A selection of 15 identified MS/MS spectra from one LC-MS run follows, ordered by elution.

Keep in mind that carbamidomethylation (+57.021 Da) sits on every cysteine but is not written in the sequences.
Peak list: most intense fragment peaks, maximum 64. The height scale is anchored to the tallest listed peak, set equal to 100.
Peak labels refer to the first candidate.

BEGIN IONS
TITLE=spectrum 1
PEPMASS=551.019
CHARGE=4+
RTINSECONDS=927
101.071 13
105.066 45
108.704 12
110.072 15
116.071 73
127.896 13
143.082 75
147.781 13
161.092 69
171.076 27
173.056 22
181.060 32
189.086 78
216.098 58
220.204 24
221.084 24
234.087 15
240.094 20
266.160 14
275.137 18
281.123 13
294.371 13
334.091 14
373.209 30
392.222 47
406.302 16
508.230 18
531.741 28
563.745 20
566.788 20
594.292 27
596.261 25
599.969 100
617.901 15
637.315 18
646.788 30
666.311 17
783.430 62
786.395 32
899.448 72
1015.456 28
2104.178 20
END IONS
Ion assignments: y3+ (373.209); y7+ (783.430); y7++ (392.222); y10++ (566.788); y14++ (786.395); y16++ (899.448); y16+++ (599.969); b2+ (189.086); b2-H2O+ (171.076); a2+ (161.092); internal-SQ (216.098); internal-HK (266.160); immonium Q (101.071); immonium H (110.072)
What it could be:
1. STSQPESSHKPHDPQGKPEK (prob. 90%)
Molecular formula: C92H145N29O34 | Calculated monoisotopic mass: 2200.0509 Da | Cleavages seen: 6 of 19 | Protein match: Protein Jumonji (Jarid2, Q62315) | Residues the ladder does not order: S1-T2, S3-Q4, P5-E6, S7-K10, P11-D13, P14-K17, P18-K20

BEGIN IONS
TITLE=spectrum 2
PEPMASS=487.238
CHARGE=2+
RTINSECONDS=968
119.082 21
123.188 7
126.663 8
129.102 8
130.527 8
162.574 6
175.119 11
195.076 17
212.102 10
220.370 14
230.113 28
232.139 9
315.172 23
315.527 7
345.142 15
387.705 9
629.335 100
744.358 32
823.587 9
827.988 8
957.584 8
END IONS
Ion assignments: y1+ (175.119); y2+ (232.139); y6+ (629.335); y6++ (315.172); y7+ (744.358); b2+ (230.113); b3+ (345.142); b2-H2O+ (212.102)
What it could be:
1. TQDPQTAGR (prob. 99%)
Molecular formula: C38H64N14O16 | Calculated monoisotopic mass: 972.4625 Da | Cleavages seen: 4 of 8 | Protein match: Zinc finger CCCH-type antiviral protein 1 (Zc3hav1, Q3UPF5) | Residues the ladder does not order: T1-Q2, P4-A7

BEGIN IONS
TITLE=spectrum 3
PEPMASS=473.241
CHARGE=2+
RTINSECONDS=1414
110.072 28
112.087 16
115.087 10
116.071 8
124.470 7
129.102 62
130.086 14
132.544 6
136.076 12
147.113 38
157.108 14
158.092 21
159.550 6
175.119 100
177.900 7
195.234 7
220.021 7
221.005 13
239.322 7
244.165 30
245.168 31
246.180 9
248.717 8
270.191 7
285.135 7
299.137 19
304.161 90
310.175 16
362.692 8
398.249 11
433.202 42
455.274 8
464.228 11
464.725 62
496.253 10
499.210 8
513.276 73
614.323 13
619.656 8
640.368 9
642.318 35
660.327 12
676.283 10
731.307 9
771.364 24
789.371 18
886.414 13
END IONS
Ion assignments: y1+ (175.119); y2+ (304.161); y3+ (433.202); y5+ (676.283); y6+ (789.371); b2+ (270.191); b3+ (398.249); b4+ (513.276); b5+ (642.318); b6+ (771.364); y1-H2O+ (157.108); y1-NH3+ (158.092); b4-NH3+ (496.253); a5+ (614.323); prec-NH3++ (464.725); immonium R-NH3 (112.087)
What it could be:
1. RLQDEER (prob. 99%)
Molecular formula: C37H64N14O15 | Calculated monoisotopic mass: 944.4676 Da | Cleavages seen: 6 of 6 | Protein match: Protein PRRC2C (Prrc2c, Q3TLH4) | Residues the ladder does not order: none

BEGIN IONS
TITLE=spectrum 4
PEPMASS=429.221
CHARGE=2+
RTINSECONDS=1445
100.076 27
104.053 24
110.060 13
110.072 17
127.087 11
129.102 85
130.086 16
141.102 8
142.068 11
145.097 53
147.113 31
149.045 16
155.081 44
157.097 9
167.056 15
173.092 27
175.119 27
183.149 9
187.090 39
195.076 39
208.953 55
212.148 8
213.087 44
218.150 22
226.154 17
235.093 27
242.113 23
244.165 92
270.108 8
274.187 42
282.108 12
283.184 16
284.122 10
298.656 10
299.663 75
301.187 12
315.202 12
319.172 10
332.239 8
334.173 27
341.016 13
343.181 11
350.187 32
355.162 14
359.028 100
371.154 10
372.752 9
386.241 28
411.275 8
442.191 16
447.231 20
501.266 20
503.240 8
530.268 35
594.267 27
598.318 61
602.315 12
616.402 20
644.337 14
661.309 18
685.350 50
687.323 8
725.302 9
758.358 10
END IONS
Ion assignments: y1+ (147.113); y2+ (244.165); y3+ (315.202); y4+ (386.241); y5+ (501.266); y6+ (598.318); y6++ (299.663); y7+ (685.350); y7++ (343.181); b2+ (173.092); y1-H2O+ (129.102); y1-NH3+ (130.086); y2-H2O+ (226.154); y7-H2O++ (334.173); b2-H2O+ (155.081); b3-H2O+ (242.113); a2+ (145.097); internal-PDA (284.122); internal-PDAA (355.162); internal-SPDA (371.154)
What it could be:
1. ATSPDAAPK (prob. 99%)
Molecular formula: C36H60N10O14 | Calculated monoisotopic mass: 856.4290 Da | Cleavages seen: 7 of 8 | Protein match: E3 ubiquitin/ISG15 ligase TRIM25 (Trim25, Q61510) | Residues the ladder does not order: A1-T2

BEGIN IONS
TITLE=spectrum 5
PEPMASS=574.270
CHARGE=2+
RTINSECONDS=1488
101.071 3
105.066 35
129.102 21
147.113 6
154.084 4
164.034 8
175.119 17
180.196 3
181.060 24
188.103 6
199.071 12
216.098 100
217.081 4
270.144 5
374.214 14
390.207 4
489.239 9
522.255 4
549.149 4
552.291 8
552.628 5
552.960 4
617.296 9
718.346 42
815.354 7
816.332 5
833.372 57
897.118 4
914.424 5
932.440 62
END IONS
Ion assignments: y1+ (175.119); y3+ (374.214); y4+ (489.239); y5+ (617.296); y6+ (718.346); y7+ (833.372); y8+ (932.440); b2+ (216.098); y8-H2O+ (914.424); b2-NH3+ (199.071); a2+ (188.103); internal-DT (217.081); immonium Q (101.071)
What it could be:
1. SQVDTQDQAR (prob. 99%)
Molecular formula: C44H74N16O20 | Calculated monoisotopic mass: 1146.5265 Da | Cleavages seen: 7 of 9 | Protein match: Probable arginine--tRNA ligase, mitochondrial (Rars2, Q3U186) | Residues the ladder does not order: S1-Q2, Q8-A9

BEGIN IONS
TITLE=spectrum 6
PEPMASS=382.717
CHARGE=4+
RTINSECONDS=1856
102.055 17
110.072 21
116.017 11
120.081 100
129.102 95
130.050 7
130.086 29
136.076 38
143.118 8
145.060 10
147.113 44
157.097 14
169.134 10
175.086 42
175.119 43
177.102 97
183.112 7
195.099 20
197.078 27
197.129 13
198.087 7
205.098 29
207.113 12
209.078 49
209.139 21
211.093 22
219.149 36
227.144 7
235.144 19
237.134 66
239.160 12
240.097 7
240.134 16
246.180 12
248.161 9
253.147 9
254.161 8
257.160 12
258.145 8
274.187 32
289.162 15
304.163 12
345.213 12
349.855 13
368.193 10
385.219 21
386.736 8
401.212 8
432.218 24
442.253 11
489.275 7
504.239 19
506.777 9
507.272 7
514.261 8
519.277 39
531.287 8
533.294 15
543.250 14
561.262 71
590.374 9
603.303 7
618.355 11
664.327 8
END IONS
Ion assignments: y1+ (147.113); y4+ (531.287); y6++ (386.736); b2+ (257.160); b3+ (385.219); y1-H2O+ (129.102); y1-NH3+ (130.086); y2-NH3+ (258.145); y4-NH3+ (514.261); y7-H2O++ (442.253); y8-H2O++ (506.777); b2-NH3+ (240.134); b3-NH3+ (368.193); immonium E (102.055)
What it could be:
1. KQQLEELKQQQK (prob. 90%)
Molecular formula: C65H114N20O22 | Calculated monoisotopic mass: 1526.8417 Da | Cleavages seen: 5 of 11 | Protein match: Guanine nucleotide-binding protein-like 3 (Gnl3, Q8CI11) | Residues the ladder does not order: K1-Q2, L4-E6, L7-K8

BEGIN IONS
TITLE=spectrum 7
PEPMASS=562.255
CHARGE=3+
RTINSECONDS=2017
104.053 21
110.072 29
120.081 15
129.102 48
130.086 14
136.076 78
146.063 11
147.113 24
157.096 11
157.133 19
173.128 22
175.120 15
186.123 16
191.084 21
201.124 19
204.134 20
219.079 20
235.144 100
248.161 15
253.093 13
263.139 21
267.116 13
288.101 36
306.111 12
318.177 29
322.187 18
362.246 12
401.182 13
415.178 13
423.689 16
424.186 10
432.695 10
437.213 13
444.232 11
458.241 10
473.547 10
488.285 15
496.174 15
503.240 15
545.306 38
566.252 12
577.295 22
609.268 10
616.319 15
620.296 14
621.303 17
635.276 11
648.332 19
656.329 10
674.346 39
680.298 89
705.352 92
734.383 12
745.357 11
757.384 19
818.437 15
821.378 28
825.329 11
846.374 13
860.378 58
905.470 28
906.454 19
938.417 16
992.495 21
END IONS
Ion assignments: y1+ (147.113); y2+ (204.134); y3+ (318.177); y5+ (488.285); y6+ (545.306); y7+ (674.346); y8+ (821.378); y10++ (503.240); b3+ (322.187); b4+ (437.213); b5+ (566.252); b6+ (680.298); b8++ (432.695); y1-H2O+ (129.102); y1-NH3+ (130.086); y2-H2O+ (186.123); y7-H2O+ (656.329); y8-CH4SO+ (757.384); b8-H2O+ (846.374); b8-H2O++ (423.689); b8-NH3++ (424.186); a2+ (157.133); immonium M (104.053); immonium H (110.072)
What it could be:
1. AIHDENPSM(+15.99)EGGINGK (prob. 90%)
Molecular formula: C68H109N21O27S | Calculated monoisotopic mass: 1683.7522 Da | Cleavages seen: 11 of 15 | Protein match: DNA (cytosine-5)-methyltransferase 1 (Dnmt1, P13864) | Residues the ladder does not order: A1-H3, P7-S8, G12-I13

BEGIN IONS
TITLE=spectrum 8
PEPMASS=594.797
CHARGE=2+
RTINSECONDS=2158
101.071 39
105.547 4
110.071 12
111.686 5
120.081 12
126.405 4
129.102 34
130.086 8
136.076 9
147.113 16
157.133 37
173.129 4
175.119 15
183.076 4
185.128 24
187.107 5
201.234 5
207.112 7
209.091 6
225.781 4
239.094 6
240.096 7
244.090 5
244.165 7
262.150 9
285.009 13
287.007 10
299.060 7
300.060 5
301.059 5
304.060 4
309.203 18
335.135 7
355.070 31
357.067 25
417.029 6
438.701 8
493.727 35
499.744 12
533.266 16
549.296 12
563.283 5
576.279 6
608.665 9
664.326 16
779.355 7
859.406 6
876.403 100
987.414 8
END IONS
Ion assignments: y1+ (175.119); y2+ (262.150); y5+ (549.296); y6+ (664.326); y7+ (779.355); y8+ (876.403); y8++ (438.701); b2+ (185.128); y9-H2O++ (493.727); a2+ (157.133); internal-VS (187.107); immonium Q (101.071)
What it could be:
1. ALQPDDSTVSR (prob. 99%)
Molecular formula: C48H81N15O20 | Calculated monoisotopic mass: 1187.5782 Da | Cleavages seen: 7 of 10 | Protein match: HEAT repeat-containing protein 6 (Heatr6, Q6P1G0) | Residues the ladder does not order: A1-L2, S7-V9

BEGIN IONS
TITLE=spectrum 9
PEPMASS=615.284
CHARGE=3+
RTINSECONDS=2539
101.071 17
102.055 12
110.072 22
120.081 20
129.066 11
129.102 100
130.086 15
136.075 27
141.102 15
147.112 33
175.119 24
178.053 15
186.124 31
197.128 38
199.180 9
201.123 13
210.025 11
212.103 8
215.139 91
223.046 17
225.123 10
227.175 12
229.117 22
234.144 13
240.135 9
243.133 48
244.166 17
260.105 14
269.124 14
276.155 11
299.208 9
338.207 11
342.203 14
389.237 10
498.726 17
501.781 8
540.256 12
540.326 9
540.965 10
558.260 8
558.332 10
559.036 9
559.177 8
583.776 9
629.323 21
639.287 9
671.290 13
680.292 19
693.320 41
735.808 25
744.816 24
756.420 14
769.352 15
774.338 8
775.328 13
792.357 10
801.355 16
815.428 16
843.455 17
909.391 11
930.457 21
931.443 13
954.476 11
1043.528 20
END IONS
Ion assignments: y1+ (147.112); y2+ (234.144); y7+ (693.320); y13++ (680.292); y14++ (744.816); y15++ (801.355); b2+ (243.133); y1-H2O+ (129.102); y1-NH3+ (130.086); y7-CH4SO+ (629.323); y13-H2O++ (671.290); y14-H2O++ (735.808); y15-CH4SO++ (769.352); y15-H2O++ (792.357); b2-H2O+ (225.123); b3-H2O+ (338.207); a1+ (102.055); a2+ (215.139); immonium H (110.072)
What it could be:
1. EILEEGVEHDPGM(+15.99)SASK (prob. 90%)
Molecular formula: C76H122N20O31S | Calculated monoisotopic mass: 1842.8306 Da | Cleavages seen: 6 of 16 | Protein match: Histone-lysine N-methyltransferase, H3 lysine-36 specific (Nsd1, O88491) | Residues the ladder does not order: E1-I2, E5-D10, P11-A15

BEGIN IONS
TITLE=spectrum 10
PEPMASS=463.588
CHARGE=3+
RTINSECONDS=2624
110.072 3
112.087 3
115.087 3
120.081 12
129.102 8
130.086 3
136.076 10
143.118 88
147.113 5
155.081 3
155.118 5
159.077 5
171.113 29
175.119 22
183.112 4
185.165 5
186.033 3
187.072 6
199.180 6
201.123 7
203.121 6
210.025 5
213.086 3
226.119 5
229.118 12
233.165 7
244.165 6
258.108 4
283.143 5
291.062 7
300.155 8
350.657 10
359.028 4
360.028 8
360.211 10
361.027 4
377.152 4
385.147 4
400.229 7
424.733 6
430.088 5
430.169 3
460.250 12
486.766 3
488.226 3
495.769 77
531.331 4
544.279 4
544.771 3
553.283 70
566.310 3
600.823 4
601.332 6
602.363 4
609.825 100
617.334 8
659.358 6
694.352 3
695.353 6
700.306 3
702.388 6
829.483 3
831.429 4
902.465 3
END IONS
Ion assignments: y1+ (175.119); y4+ (531.331); y6++ (360.211); y7++ (424.733); y8++ (460.250); y9++ (495.769); y10++ (553.283); y11++ (609.825); y12++ (659.358); b2+ (171.113); y6-NH3+ (702.388); y7-NH3+ (831.429); y8-NH3+ (902.465); y9-H2O++ (486.766); y10-H2O++ (544.279); y10-NH3++ (544.771); y11-H2O++ (600.823); a2+ (143.118); internal-DA-CO (159.077); internal-SL-H2O (183.112); internal-DA (187.072); internal-SL (201.123); internal-ID (229.118); internal-DAA (258.108); internal-IDA (300.155); immonium R-NH3 (112.087)
What it could be:
1. AVIDAAETSSLRR (prob. 99%)
Molecular formula: C57H101N19O21 | Calculated monoisotopic mass: 1387.7419 Da | Cleavages seen: 9 of 12 | Protein match: E3 ubiquitin/ISG15 ligase TRIM25 (Trim25, Q3U3X7) | Residues the ladder does not order: T8-S9, S10-R12

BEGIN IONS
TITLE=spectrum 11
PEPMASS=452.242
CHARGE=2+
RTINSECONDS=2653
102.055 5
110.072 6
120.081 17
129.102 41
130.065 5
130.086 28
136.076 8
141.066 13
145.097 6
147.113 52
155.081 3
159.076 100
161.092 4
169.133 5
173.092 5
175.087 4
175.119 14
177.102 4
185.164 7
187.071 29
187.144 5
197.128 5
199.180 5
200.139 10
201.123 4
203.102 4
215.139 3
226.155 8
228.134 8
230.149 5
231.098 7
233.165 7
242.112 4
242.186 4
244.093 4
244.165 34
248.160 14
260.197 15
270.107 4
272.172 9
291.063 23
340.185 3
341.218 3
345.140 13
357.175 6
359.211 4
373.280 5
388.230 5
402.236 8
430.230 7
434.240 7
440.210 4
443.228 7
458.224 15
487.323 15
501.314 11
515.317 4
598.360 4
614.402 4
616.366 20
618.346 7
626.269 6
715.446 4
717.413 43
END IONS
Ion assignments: y1+ (147.113); y2+ (260.197); y3+ (373.280); y4+ (487.323); y4++ (244.165); y5+ (616.366); y6+ (717.413); y6++ (359.211); b2+ (187.071); y1-H2O+ (129.102); y1-NH3+ (130.086); y2-H2O+ (242.186); y5-H2O+ (598.360); b3-H2O+ (270.107); a2+ (159.076); internal-AT-CO (145.097); internal-AT-H2O (155.081); internal-AT (173.092); internal-NL-CO (200.139); internal-TE-CO (203.102); internal-NL (228.134); internal-TE (231.098); internal-EN (244.093); internal-NLI (341.218); internal-TEN (345.140); internal-ENL (357.175); internal-TENL (458.224); immonium E (102.055)
What it could be:
1. DATENLIK (prob. 99%)
Molecular formula: C38H66N10O15 | Calculated monoisotopic mass: 902.4709 Da | Cleavages seen: 6 of 7 | Protein match: Testis-expressed protein 10 (Tex10, Q3URQ0) | Residues the ladder does not order: D1-A2
Probable co-eluting peptide: TSTILAAAR (2+), giving y1+ (175.119); y4+ (388.230); y5+ (501.314); y6+ (614.402); y7+ (715.446)

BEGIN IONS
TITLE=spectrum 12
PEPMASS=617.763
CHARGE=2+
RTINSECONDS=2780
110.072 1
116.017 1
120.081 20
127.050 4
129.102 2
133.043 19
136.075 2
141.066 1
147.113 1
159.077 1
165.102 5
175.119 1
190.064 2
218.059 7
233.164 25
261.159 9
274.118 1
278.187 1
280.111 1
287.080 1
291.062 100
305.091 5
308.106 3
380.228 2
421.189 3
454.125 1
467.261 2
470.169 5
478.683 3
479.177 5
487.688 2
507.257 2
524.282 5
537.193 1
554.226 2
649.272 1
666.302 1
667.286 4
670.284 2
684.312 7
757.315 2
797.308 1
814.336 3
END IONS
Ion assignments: y1+ (147.113); y3+ (421.189); y7++ (487.688); b2+ (261.159); b6+ (814.336); y1-H2O+ (129.102); y7-H2O++ (478.683); y7-NH3++ (479.177); a2+ (233.164); immonium F (120.081); immonium C(cam) (133.043); immonium Y (136.075)
What it could be:
1. IFTCEYCNK (prob. 85%)
2. anything else (prob. 15%)
Molecular formula: C53H79N13O17S2 | Calculated monoisotopic mass: 1233.5158 Da | Cleavages seen: 3 of 8 | Protein match: Zinc finger protein ZFAT (Zfat, Q7TS63) | Residues the ladder does not order: I1-F2, T3-Y6, C7-N8

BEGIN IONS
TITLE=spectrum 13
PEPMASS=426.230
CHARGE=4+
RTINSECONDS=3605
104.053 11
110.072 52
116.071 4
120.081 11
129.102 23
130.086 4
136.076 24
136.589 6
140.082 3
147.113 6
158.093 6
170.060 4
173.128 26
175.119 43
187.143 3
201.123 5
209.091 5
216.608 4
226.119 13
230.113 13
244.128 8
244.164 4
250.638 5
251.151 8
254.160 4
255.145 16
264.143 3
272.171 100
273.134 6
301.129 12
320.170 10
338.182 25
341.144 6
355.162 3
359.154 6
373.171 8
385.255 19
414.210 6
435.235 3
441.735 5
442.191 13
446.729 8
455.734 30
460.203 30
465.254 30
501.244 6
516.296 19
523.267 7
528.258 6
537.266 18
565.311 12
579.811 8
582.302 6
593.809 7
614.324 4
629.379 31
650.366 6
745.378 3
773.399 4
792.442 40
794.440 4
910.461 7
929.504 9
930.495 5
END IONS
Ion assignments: y1+ (175.119); y2+ (272.171); y2++ (136.589); y3+ (385.255); y4+ (516.296); y5+ (629.379); y6+ (792.442); y7+ (929.504); y7++ (465.254); y9++ (565.311); b2+ (244.128); b3+ (359.154); b4+ (460.203); b7+ (773.399); b8+ (910.461); b8++ (455.734); b9++ (537.266); b10++ (593.809); y1-NH3+ (158.093); y2-H2O+ (254.160); y2-NH3+ (255.145); b2-H2O+ (226.119); b3-H2O+ (341.144); b4-H2O+ (442.191); b8-H2O++ (446.729); b9-H2O++ (528.258); internal-LS-CO (173.128); internal-LS (201.123); internal-IH (251.151); internal-HY-CO (273.134); internal-HY (301.129); internal-SIH-H2O (320.170); internal-SIH (338.182); internal-IHY (414.210); internal-SIHY (501.244); immonium M (104.053); immonium H (110.072); immonium Y (136.076)
What it could be:
1. DKDTLSIHYLMLPR (prob. 98%)
Molecular formula: C76H124N20O22S | Calculated monoisotopic mass: 1700.8920 Da | Cleavages seen: 11 of 13 | Protein match: Isoleucine--tRNA ligase, cytoplasmic (Iars1, Q8BU30) | Residues the ladder does not order: D1-K2, S6-I7

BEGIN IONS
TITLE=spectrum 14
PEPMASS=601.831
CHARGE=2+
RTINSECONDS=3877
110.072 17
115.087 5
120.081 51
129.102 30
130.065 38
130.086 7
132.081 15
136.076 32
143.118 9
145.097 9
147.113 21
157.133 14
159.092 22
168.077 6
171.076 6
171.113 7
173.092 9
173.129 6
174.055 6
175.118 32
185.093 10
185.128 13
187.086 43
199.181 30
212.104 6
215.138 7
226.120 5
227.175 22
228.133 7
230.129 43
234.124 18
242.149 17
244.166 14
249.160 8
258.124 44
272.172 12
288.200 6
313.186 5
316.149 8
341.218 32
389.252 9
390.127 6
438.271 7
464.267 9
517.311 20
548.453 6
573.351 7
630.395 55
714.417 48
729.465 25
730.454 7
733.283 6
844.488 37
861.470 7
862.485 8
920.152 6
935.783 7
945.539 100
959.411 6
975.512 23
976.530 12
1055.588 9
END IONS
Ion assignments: y1+ (175.118); y2+ (288.200); y3+ (389.252); y4+ (517.311); y5+ (630.395); y6+ (729.465); y7+ (844.488); y8+ (945.539); b2+ (258.124); y8-H2O++ (464.267); a2+ (230.129); internal-TDV (316.149); internal-VIQ (341.218); immonium W (159.092)
What it could be:
1. AWTDVIQTLR (prob. 99%)
Molecular formula: C54H87N15O16 | Calculated monoisotopic mass: 1201.6455 Da | Cleavages seen: 8 of 9 | Residues the ladder does not order: A1-W2

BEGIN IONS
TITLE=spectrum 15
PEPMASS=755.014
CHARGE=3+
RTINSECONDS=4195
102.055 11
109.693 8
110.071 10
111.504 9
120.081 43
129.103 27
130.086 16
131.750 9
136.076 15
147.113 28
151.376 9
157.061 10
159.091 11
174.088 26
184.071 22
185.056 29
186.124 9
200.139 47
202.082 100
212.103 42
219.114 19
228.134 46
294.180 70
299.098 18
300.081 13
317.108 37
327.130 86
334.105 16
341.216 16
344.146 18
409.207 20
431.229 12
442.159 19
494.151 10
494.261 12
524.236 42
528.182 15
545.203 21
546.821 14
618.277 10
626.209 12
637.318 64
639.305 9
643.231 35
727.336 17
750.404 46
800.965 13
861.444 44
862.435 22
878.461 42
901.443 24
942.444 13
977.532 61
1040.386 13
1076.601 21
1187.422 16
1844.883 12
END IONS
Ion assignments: y1+ (147.113); y2+ (294.180); y3+ (409.207); y4+ (524.236); y5+ (637.318); y6+ (750.404); y7+ (878.461); y8+ (977.532); y9+ (1076.601); b2+ (202.082); b3+ (317.108); b6+ (643.231); b10+ (1040.386); b11+ (1187.422); y1-H2O+ (129.103); y1-NH3+ (130.086); b2-H2O+ (184.071); b2-NH3+ (185.056); b3-H2O+ (299.098); b3-NH3+ (300.081); b6-NH3+ (626.209); a2+ (174.088); internal-VQ-CO (200.139); internal-PN (212.103); internal-VQ (228.134); internal-DPN (327.130); internal-GEM(+15.99) (334.105); internal-VQL (341.216); internal-LDD (344.146); internal-DPND (442.159); internal-PNGEM(+15.99) (545.203); immonium E (102.055); immonium F (120.081)
What it could be:
1. NSDPNDPNGEM(+15.99)VVQLLDDFK (prob. 90%)
Molecular formula: C95H147N25O37S | Calculated monoisotopic mass: 2262.0110 Da | Cleavages seen: 13 of 19 | Protein match: SRSF protein kinase 1 (Srpk1, O70551) | Residues the ladder does not order: N1-S2, P4-D6, P7-E10

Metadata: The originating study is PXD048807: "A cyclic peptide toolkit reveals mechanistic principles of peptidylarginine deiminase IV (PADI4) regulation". Taxonomy: Mus musculus. Recorded for this sample: strain: E14 mouse embryonic stem cells; material: cell lysate; genotype: stable expression of human PADI4; extract: cyclic peptide pull-down. The peptides come from proteins digested with trypsin. Which instrument and fragmentation? Q Exactive and HCD.